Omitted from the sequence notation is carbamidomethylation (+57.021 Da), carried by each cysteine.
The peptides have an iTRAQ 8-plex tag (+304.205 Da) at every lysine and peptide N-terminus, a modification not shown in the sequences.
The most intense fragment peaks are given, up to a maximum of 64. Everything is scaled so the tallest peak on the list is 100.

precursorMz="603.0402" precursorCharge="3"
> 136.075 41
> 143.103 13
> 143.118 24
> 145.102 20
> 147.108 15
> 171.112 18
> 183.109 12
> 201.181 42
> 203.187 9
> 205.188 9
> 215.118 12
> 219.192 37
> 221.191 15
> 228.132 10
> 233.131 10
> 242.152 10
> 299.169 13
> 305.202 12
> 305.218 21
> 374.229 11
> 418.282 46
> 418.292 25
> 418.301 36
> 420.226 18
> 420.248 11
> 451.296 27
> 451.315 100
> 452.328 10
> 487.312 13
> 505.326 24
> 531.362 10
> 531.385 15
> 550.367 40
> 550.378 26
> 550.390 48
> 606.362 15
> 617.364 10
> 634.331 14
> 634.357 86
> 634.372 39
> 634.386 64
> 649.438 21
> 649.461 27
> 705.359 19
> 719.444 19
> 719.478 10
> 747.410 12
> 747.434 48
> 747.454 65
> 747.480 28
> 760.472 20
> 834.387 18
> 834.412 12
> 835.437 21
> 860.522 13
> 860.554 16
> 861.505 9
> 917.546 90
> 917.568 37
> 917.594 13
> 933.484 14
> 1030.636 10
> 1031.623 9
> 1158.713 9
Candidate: LSELIGIQVVK (secure)
Modifications: only the fixed ones
Cleavages seen: 10 of 10
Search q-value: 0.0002
Observed mass: 1806.099 Da
Marked peaks: [(451.315, "y1"), (747.454, "b4"), (550.390, "y2"), (634.372, "b3"), (917.568, "b6"), (418.301, "b1"), (649.461, "y3"), (505.326, "b2"), (305.218, "tag ion"), (760.472, "y4-17"), (860.554, "b5"), (606.362, "a3"), (299.169, "internal GIQ"), (487.312, "b2-18"), (1030.636, "b7"), (1158.713, "b8"), (1031.623, "b7 isotope")]

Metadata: The biological source of the sample is Arachis hypogaea. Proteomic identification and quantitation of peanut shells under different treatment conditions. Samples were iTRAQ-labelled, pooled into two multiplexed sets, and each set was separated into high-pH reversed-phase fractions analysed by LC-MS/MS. Sample conditions: run type: fraction series; material: shell; extract: high-pH reversed-phase peptide fraction; itraq channels: mixed treatment conditions. The proteins underwent trypsin digestion. Spectrometer: TripleTOF 5600.